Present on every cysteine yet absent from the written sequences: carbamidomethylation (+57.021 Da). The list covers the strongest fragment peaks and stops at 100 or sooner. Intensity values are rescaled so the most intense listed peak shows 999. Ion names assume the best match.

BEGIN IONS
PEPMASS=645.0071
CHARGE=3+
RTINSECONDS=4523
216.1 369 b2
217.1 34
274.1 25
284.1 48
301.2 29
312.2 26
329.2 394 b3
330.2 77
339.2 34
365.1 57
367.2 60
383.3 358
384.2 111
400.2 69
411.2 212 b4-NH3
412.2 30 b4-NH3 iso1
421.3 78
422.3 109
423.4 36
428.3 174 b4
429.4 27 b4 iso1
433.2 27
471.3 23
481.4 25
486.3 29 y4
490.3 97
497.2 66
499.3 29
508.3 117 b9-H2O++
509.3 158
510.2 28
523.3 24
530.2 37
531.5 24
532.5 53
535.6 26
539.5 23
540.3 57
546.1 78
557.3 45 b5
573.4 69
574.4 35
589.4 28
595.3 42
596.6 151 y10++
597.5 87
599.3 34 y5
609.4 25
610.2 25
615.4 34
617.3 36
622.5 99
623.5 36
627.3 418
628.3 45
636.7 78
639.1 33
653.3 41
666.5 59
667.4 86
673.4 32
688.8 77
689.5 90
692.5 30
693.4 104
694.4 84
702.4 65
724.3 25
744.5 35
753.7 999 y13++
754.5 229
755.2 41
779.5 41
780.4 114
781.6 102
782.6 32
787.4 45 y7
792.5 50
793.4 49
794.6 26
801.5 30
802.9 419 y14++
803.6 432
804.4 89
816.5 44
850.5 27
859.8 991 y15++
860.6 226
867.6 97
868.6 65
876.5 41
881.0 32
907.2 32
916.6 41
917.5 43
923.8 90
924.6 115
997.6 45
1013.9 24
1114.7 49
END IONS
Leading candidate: TNLVEAIEYLSTLSSHR, 99%
Modifications: none | Molecular formula: C84H137N23O29 | Precursor error: +2.2 ppm | Protein match: DNA replication and repair protein RecF (recF, U1GKS9) | Species: Cutibacterium granulosum

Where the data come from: Material from Cutibacterium granulosum DSM 20700 was analysed. Enzymatic digestion was performed using trypsin. Fragment spectra were generated by CID and measured on Orbitrap Fusion Lumos. The fragment scans are low resolution (about ±0.5 m/z).